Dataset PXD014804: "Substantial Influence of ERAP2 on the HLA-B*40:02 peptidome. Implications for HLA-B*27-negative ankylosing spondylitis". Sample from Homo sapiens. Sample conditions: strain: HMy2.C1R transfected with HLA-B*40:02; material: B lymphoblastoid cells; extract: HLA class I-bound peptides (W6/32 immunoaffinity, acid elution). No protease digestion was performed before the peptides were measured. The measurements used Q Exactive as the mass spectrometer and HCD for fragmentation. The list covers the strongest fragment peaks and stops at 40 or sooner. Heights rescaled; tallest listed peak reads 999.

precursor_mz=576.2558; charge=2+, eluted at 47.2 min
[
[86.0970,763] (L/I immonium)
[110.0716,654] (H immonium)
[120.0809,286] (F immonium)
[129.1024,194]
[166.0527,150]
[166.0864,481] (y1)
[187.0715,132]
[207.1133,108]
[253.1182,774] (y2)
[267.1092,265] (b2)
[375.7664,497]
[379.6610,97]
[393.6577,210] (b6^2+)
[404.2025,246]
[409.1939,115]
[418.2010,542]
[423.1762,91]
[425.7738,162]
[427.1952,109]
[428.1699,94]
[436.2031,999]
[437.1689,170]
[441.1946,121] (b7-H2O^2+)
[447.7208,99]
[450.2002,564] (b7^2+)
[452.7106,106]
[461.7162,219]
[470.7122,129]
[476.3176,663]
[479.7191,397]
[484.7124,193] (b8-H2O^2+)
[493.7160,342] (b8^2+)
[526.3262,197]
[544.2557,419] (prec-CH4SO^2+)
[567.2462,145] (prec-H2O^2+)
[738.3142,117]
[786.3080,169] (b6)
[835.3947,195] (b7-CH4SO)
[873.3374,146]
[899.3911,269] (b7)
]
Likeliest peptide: HEKDM(+15.99)ELSF (0.99)
PTMs: oxidation on M5
Formula: C49H74N12O18S
Calculated mass: 1150.4965 Da
Precursor error: +0.5 ppm
Bond coverage: 4 of 8
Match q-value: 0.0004
Stretches of unproven order: H1-E2, K3-E6